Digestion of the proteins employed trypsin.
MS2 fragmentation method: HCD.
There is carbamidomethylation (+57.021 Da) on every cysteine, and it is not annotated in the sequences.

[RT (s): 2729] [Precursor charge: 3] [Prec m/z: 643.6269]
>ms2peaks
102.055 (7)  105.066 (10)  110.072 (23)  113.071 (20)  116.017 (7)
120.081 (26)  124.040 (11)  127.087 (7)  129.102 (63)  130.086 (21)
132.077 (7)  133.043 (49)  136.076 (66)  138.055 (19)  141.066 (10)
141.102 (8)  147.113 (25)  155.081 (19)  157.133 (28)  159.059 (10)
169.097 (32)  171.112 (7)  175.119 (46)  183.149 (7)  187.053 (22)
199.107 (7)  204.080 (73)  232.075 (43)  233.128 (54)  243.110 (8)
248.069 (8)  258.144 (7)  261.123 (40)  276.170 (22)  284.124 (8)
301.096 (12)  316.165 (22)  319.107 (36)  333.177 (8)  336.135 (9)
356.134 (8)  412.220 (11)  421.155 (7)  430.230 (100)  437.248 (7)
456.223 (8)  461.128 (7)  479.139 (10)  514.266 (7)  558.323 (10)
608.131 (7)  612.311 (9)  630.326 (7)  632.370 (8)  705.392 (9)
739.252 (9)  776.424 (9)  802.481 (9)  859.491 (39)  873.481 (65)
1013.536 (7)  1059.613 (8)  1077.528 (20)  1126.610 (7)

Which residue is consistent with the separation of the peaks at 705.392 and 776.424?
That is a gap of 71.032, so it matches alanine (A) (residue mass 71.037).

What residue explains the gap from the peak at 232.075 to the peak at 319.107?
The gap comes to 87.032. The residue that fits is serine (S), residue mass 87.032.

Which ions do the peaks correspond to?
{"y4": 430.230, "a2": 204.080, "immonium Y": 136.076, "y8": 873.481, "y1-H2O": 129.102, "internal PY-CO": 233.128, "a1": 133.043, "b2": 232.075, "internal PY": 261.123, "b3": 319.107, "internal PA": 169.097, "immonium F": 120.081, "y1": 147.113, "internal PAF": 316.165, "internal FK": 276.170, "y1-NH3": 130.086, "y10": 1077.528, "internal PG": 155.081, "b3-H2O": 301.096, "y4-H2O": 412.220, "b4": 479.139, "y5": 558.323, "b6": 739.252, "y7": 776.424, "y6": 705.392, "internal SC": 248.069, "internal PGE": 284.124, "y3": 333.177, "internal PA-CO": 141.102, "b4-H2O": 461.128, "y10-CH4SO": 1013.536, "internal LG": 171.112, "internal PG-CO": 127.087, "y8(2+)": 437.248, "internal CPY": 421.155, "y2-H2O": 258.144, "immonium E": 102.055}

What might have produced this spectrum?
CASCPYLGM(ox)PAFKPGEK - confident

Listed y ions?
y1, y3, y4, y5, y6, y7, y8 and y10.